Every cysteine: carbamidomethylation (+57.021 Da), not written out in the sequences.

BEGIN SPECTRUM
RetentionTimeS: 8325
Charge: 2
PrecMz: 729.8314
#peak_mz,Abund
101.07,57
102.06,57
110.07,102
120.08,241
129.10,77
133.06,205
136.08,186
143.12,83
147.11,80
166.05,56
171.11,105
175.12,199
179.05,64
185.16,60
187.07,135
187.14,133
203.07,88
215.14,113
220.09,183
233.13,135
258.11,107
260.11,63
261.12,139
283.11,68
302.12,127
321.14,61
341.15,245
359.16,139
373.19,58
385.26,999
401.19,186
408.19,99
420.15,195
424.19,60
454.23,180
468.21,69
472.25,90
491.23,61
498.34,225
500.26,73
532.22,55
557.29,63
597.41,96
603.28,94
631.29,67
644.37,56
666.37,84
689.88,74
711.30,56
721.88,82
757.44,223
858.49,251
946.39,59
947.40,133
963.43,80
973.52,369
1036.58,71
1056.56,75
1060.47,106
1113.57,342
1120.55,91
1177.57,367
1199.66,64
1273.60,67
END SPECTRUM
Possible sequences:
- DAATIMQPYFTSN, probability 99%
Mods: none | Chemical formula: C64H95N15O22S | Mass error: -1.0 ppm | Cleavages seen: 8 of 12 | Neutral mass: 1457.648 Da | Specificity: one end was not made by the enzyme | Order taken from the database: D1-A2, I5-M6, Q7-Y9
Matched peaks:
m/z 101.07: imm. Q
m/z 120.08: imm. F
m/z 133.06: y1
m/z 136.08: imm. Y
m/z 187.07: b2
m/z 203.07: y2-NH3
m/z 220.09: y2
m/z 258.11: b3
m/z 321.14: y3
m/z 341.15: b4-H2O
m/z 359.16: b4
m/z 373.19: internal IMQ
m/z 408.19: internal PYF
m/z 454.23: b5-H2O
m/z 468.21: y4
m/z 603.28: b6
m/z 711.30: y6-NH3

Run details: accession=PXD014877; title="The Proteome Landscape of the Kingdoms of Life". Sample details: organism: Gallus gallus; fraction: high-pH fraction 7. Proteins were proteolysed with trypsin. Setup: Q Exactive, HCD.